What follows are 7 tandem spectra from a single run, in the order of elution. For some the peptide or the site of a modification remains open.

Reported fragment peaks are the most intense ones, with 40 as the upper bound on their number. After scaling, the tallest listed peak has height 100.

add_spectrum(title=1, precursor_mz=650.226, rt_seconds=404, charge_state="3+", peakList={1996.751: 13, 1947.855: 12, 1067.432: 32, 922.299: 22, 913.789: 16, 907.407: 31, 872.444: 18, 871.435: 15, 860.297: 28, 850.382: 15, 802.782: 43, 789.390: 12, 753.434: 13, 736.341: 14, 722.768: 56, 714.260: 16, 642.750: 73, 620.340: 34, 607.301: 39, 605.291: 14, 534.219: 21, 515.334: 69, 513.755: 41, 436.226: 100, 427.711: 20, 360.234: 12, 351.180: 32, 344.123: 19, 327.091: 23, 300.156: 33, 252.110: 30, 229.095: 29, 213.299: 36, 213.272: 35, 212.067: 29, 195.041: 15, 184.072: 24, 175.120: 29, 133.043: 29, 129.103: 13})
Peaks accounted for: 133.043 immonium C(cam); 175.120 y1; 212.067 b2-NH3; 229.095 b2; 327.091 b3-NH3; 344.123 b3; 360.234 y3; 534.219 y9 2+; 607.301 y5; 642.750 y11 2+; 714.260 y12-NH3 2+; 722.768 y12 2+; 736.341 y6; 802.782 y13 2+; 850.382 y7; 860.297 y14 2+; 907.407 y8; 1067.432 y9
First choice: NNDC[Carbamidomethyl]C[Carbamidomethyl]GC[Carbamidomethyl]C[Carbamidomethyl]GNESC[Carbamidomethyl]GKR at M+1 - very strong
Modifications: carbamidomethylation on C4, carbamidomethylation on C5, carbamidomethylation on C7, carbamidomethylation on C8 and carbamidomethylation on C13
Elemental formula: C67H110N28O30S5
Protein match: Transmembrane 4 L six family member 4 (tm4sf4, Q6DBQ4)

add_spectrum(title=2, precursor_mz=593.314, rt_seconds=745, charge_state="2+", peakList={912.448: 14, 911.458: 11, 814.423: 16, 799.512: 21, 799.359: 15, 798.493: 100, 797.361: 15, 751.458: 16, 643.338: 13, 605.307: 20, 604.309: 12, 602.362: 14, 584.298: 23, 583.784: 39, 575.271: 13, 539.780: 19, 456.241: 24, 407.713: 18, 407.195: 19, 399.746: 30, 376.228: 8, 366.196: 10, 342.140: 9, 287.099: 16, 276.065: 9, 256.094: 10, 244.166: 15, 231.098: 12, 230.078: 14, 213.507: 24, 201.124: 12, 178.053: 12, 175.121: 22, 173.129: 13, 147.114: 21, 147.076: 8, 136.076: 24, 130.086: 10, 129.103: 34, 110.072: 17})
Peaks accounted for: 175.121 y1; 230.078 b2; 287.099 b3; 399.746 y6 2+; 602.362 y4; 798.493 y6
First choice: DNGTPVEK[Carbamidomethyl]LR - weak or DNGTPVE[Carbamidomethyl]KLR - very weak
Too few site-determining ions to place the modification firmly.

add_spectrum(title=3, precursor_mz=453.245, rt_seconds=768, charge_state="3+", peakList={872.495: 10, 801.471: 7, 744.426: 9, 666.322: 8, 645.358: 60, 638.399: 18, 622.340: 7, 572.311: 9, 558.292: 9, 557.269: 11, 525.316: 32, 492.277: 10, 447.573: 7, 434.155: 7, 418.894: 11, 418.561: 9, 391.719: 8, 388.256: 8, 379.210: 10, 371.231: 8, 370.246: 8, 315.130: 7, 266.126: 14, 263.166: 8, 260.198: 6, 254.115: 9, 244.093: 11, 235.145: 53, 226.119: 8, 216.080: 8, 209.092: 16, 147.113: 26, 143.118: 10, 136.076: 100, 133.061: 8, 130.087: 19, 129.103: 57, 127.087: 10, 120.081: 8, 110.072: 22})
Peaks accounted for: 110.072 immonium H; 129.103 y1-H2O; 130.087 y1-NH3; 136.076 immonium Y; 147.113 y1; 226.119 b2-NH3; 244.093 internal-DQ; 260.198 y2; 266.126 internal-HQ; 315.130 internal-DQA; 370.246 y3-H2O; 371.231 y3-NH3; 379.210 internal-LHQ; 388.256 y3; 447.573 precursor-NH3 3+; 492.277 y8-NH3 2+; 525.316 y4; 557.269 b5; 558.292 y9 2+; 622.340 y10 2+; 638.399 y5; 801.471 y6; 872.495 y7
First choice: NKDQAYLHQLK - very strong
Modifications: none
Elemental formula: C60H96N18O18
Protein match: MHC class II antigen (mhc2dab, Q8MGW8)

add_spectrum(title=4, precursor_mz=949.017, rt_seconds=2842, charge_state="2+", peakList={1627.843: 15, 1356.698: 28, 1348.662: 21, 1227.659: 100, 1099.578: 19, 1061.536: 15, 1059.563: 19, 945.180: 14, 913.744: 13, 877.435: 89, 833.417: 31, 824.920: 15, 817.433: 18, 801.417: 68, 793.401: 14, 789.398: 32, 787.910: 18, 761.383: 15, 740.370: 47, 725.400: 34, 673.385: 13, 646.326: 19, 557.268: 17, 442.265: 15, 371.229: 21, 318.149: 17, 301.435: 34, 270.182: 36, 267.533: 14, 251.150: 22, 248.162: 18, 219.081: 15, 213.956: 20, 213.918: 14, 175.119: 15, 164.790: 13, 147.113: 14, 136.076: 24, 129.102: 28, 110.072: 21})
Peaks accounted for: 129.102 y1-H2O; 147.113 y1; 270.182 b2; 371.229 b3; 442.265 b4; 673.385 y7; 817.433 y9; 1059.563 y11; 1227.659 y13; 1356.698 y14; 1627.843 y17
First choice: IK[Formyl]TAVEPALEGSPTAGSLK - weak or [Formyl]-IKTAVEPALEGSPTAGSLK - very weak
Too few site-determining ions to place the modification firmly.
Protein match: Apolipoprotein A-II (apoa2, B3DFP9)

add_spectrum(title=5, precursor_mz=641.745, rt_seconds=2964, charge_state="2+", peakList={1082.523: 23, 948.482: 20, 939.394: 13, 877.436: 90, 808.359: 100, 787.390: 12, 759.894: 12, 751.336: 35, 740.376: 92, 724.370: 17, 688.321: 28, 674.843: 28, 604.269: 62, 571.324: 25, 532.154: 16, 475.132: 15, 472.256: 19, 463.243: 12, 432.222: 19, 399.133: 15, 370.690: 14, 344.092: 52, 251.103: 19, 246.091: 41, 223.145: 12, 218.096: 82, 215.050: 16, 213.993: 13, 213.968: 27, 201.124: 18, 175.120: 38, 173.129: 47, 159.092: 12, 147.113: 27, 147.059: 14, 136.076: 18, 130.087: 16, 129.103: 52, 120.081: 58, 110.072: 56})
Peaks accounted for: 120.081 immonium F; 175.120 y1; 215.050 b2; 344.092 b3; 432.222 y3; 475.132 b4; 532.154 b5; 604.269 y5; 751.336 y6; 808.359 y7; 939.394 y8
First choice: C[Pyro-carbamidomethyl]AEMGFGDEQR - moderate

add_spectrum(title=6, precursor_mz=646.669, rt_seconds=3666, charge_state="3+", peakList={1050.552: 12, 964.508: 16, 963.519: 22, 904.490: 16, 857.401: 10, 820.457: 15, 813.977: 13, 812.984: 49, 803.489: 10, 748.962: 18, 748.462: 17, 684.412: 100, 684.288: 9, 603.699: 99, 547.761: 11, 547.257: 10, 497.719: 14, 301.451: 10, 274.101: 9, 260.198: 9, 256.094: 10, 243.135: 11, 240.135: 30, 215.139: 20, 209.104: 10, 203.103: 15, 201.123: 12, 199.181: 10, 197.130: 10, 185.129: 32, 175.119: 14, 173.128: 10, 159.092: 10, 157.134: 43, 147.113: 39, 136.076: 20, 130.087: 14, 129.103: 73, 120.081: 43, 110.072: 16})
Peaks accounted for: 129.103 y1-H2O; 130.087 y1-NH3; 147.113 y1; 803.489 y7; 857.401 b8-H2O; 963.519 y8
First choice: DKQTTAETVC[Carbamidomethyl]SLLITEK at M+1 - weak

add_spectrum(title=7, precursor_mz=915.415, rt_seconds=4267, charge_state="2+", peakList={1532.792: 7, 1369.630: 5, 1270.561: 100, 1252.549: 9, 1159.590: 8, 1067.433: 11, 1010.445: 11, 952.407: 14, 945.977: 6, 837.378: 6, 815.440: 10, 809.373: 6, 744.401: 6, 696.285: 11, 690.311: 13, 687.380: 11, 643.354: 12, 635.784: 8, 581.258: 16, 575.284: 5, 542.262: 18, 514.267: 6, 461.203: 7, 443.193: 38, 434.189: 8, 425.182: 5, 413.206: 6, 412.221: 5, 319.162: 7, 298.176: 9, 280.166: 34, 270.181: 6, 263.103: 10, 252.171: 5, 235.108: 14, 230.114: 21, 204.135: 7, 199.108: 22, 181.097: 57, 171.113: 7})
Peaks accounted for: 171.113 internal-PT-CO; 181.097 internal-PT-H2O; 199.108 internal-PT; 204.135 y2; 235.108 a2; 263.103 b2; 280.166 internal-PTV-H2O; 298.176 internal-PTV; 319.162 y3; 434.189 y4; 443.193 b4-H2O; 461.203 b4; 542.262 b5-H2O; 575.284 internal-PYSNL; 581.258 y5; 635.784 y11 2+; 690.311 internal-PYSNLD; 696.285 y6; 809.373 y7; 1010.445 y9; 1252.549 y11-H2O; 1270.561 y11; 1369.630 y12
First choice: DFPTVPYSNLDFN[Deamidated]DGK - very strong
Modifications: deamidation on N13
Elemental formula: C83H116N18O29
Protein match: Alpha-amylase (amy2a, Q6P5J0)

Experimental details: Species: Danio rerio. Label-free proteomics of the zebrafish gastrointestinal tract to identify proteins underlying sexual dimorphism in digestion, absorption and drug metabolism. Experimental condition: material: gastrointestinal tract. Peptides were generated by digestion with trypsin. Acquisition details: instrument Q Exactive HF, fragmentation HCD.